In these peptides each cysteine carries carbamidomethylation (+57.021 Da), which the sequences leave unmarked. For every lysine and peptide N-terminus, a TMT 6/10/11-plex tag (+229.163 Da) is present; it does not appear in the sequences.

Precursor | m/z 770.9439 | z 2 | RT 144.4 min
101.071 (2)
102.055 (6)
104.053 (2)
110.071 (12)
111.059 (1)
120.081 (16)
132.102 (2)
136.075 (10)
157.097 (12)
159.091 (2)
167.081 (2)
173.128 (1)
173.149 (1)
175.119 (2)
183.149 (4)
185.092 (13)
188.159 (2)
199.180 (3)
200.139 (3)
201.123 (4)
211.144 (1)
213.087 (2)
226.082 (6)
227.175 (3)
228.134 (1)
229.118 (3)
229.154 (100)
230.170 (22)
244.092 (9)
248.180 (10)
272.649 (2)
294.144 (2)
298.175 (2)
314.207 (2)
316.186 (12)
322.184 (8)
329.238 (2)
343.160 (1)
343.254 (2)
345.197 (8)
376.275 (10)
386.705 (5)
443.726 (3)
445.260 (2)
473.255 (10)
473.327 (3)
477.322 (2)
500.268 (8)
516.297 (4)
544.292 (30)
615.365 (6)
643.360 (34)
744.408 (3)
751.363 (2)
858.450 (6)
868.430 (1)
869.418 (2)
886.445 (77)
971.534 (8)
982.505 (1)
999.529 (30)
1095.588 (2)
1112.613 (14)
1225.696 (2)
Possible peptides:
#1 DQAVENILLSPL, probability 0.99
Modifications: only the fixed ones
Chemical formula: C66[13C]4H118N15[15N]O22
Protein: Serpin H1 (Serpinh1, P19324)
Termini: one end was not made by the enzyme
Marked peaks: 101.071 = immonium Q, 102.055 = immonium E, 132.102 = y1, 157.097 = int(SP-CO), 167.081 = int(SP-H2O), 173.128 = int(LS-CO), 185.092 = int(SP), 199.180 = int(IL-CO), 200.139 = int(NI-CO), 201.123 = int(LS), 211.144 = y2-H2O, 226.082 = int(EN-H2O), 227.175 = int(IL), 228.134 = int(NI), 229.118 = int(VE), 229.154 = y2, 230.170 = cleaved tag, 244.092 = int(EN), 298.175 = y3-H2O, 314.207 = int(LLS), 316.186 = y3, 343.160 = int(VEN), 345.197 = b1, 445.260 = a2, 473.255 = b2, 516.297 = a3, 544.292 = b3, 615.365 = a4, 643.360 = b4, 858.450 = a6, 868.430 = b6-H2O, 869.418 = b6-NH3, 886.445 = b6, 971.534 = a7, 982.505 = b7-NH3, 999.529 = b7, 1095.588 = b8-NH3, 1112.613 = b8, 1225.696 = b9

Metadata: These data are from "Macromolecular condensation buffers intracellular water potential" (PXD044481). organism=Mus musculus. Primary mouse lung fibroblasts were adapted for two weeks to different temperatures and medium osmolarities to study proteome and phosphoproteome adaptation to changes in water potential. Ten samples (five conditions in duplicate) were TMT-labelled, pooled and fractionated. Experimental condition: material: primary lung fibroblasts; tmt channels: control, hypoosmotic, hyperosmotic, low temperature, high temperature (duplicates) mixed in one run. The enzyme used for digestion was trypsin. The fragmentation method was HCD, and the measurements were made on Q Exactive.